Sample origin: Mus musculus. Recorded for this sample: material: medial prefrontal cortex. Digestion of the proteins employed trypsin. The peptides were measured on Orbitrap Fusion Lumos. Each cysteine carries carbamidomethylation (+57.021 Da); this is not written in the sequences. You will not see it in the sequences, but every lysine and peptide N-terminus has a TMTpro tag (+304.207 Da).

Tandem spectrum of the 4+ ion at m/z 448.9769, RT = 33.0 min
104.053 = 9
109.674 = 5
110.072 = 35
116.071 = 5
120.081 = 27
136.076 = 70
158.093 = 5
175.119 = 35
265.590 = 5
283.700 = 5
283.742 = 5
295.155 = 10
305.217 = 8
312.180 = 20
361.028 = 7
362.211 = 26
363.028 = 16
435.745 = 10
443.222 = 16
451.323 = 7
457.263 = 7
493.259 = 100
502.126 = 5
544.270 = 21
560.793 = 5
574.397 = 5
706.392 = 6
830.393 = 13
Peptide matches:
#1 RFDFDYTTMHR, probability 0.99
Modified residues: only the fixed ones
Elemental formula: C74[13C]7H118N20[15N]2O22S
Precursor mass error: +5.4 ppm
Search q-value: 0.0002
Protein match: Ubiquitin carboxyl-terminal hydrolase 47 (Usp47, Q8BY87)
Position in protein: 392-402
Measured neutral mass: 1791.878 Da
Residues the ladder does not order: R1-D3, Y6-T7
Labelled peaks:
104.053 = 9 imm. M
109.674 = 5 ?
110.072 = 35 imm. H
116.071 = 5 ?
120.081 = 27 imm. F
136.076 = 70 imm. Y
158.093 = 5 y1-NH3
175.119 = 35 y1
265.590 = 5 ?
283.700 = 5 ?
283.742 = 5 ?
295.155 = 10 y2-NH3
305.217 = 8 tag ion
312.180 = 20 y2
361.028 = 7 ?
362.211 = 26 b3++
363.028 = 16 ?
435.745 = 10 b4++
443.222 = 16 y3
451.323 = 7 ?
457.263 = 7 ?
493.259 = 100 b5++
502.126 = 5 ?
544.270 = 21 y4
560.793 = 5 ?
574.397 = 5 ?
706.392 = 6 b3-NH3
830.393 = 13 ?